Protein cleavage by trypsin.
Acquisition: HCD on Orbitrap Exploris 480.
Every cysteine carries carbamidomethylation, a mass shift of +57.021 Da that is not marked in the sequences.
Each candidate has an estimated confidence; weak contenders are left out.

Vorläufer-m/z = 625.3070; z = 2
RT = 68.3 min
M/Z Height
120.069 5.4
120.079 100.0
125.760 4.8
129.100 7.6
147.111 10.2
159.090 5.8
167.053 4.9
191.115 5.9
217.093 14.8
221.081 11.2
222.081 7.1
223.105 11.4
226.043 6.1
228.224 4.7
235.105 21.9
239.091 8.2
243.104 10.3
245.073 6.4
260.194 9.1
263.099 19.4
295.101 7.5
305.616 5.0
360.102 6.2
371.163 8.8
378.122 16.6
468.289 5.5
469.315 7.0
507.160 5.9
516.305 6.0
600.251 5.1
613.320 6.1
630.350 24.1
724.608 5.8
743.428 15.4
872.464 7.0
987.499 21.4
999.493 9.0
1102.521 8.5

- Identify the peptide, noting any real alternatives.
  FDDEINQQLK
Reliability: secure

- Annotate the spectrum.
  120.079 imm F, 129.100 y1-18, 147.111 y1, 235.105 a2, 243.104 int NQ, 245.073 int DE, 260.194 y2, 263.099 b2, 371.163 int NQQ, 378.122 b3, 507.160 b4, 516.305 y4, 613.320 y5-17, 630.350 y5, 743.428 y6, 872.464 y7, 987.499 y8, 1102.521 y9